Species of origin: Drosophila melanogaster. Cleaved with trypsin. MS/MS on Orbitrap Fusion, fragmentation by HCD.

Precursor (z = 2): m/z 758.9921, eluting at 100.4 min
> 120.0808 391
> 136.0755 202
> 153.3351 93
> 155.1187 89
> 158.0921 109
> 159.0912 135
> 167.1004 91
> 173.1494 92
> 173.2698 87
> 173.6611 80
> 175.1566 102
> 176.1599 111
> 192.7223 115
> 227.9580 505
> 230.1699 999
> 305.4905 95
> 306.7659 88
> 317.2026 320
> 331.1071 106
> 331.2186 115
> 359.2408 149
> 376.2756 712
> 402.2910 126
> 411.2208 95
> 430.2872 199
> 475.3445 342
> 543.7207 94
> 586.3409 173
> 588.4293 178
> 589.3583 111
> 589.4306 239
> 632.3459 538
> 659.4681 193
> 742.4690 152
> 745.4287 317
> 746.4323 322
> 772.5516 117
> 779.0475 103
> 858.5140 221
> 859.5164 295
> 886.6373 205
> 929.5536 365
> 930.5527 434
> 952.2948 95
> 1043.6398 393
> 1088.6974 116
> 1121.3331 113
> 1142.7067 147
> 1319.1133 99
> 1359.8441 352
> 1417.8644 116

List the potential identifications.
{"[+229.1629]-SLSDLLALVK[+229.1629]": "near certain, 99%"}

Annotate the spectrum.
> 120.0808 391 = none
> 136.0755 202 = none
> 153.3351 93 = none
> 155.1187 89 = none
> 158.0921 109 = none
> 159.0912 135 = none
> 167.1004 91 = none
> 173.1494 92 = none
> 173.2698 87 = none
> 173.6611 80 = none
> 175.1566 102 = none
> 176.1599 111 = none
> 192.7223 115 = none
> 227.9580 505 = none
> 230.1699 999 = whole tag
> 305.4905 95 = none
> 306.7659 88 = none
> 317.2026 320 = b1
> 331.1071 106 = none
> 331.2186 115 = none
> 359.2408 149 = none
> 376.2756 712 = y1
> 402.2910 126 = a2
> 411.2208 95 = none
> 430.2872 199 = b2
> 475.3445 342 = y2
> 543.7207 94 = none
> 586.3409 173 = none
> 588.4293 178 = y3
> 589.3583 111 = none
> 589.4306 239 = none
> 632.3459 538 = b4
> 659.4681 193 = y4
> 742.4690 152 = none
> 745.4287 317 = b5
> 746.4323 322 = none
> 772.5516 117 = y5
> 779.0475 103 = none
> 858.5140 221 = b6
> 859.5164 295 = none
> 886.6373 205 = none
> 929.5536 365 = b7
> 930.5527 434 = none
> 952.2948 95 = none
> 1043.6398 393 = none
> 1088.6974 116 = none
> 1121.3331 113 = none
> 1142.7067 147 = none
> 1319.1133 99 = none
> 1359.8441 352 = none
> 1417.8644 116 = none

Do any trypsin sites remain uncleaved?
There are none.